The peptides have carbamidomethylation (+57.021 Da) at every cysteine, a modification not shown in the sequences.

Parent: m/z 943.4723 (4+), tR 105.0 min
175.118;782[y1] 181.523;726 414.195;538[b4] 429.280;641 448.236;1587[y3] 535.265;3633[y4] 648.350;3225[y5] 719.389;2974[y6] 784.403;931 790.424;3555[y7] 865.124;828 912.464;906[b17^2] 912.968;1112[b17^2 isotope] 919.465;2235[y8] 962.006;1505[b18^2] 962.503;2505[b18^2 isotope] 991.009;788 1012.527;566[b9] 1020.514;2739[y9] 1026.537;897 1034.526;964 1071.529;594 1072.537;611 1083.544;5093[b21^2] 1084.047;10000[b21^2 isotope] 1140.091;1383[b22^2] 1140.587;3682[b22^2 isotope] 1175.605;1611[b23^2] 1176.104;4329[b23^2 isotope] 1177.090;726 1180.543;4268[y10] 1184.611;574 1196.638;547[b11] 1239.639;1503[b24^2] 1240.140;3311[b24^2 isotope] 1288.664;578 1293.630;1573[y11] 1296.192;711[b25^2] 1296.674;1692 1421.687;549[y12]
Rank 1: LANDVKLEELAANTHGFVGADLAQLCTEAALSCIR
Assignment confidence: 90%
Molecular formula: C161H264N46O54S2
Calculated monoisotopic mass: 3769.8767 Da
Intensity explained: 86%
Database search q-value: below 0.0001
Species: Toxoplasma gondii
Stretches of unproven order: L1-D4, V5-E9, L10-A11, A12-F17, G19-D21, C33-I34

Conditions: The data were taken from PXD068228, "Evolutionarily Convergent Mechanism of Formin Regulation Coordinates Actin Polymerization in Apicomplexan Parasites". The sample was prepared from Toxoplasma gondii ME49. The sample: strain: ME49; extract: in-gel tryptic digest. Enzyme used for proteolysis: trypsin. Instrument of acquisition: Orbitrap Eclipse.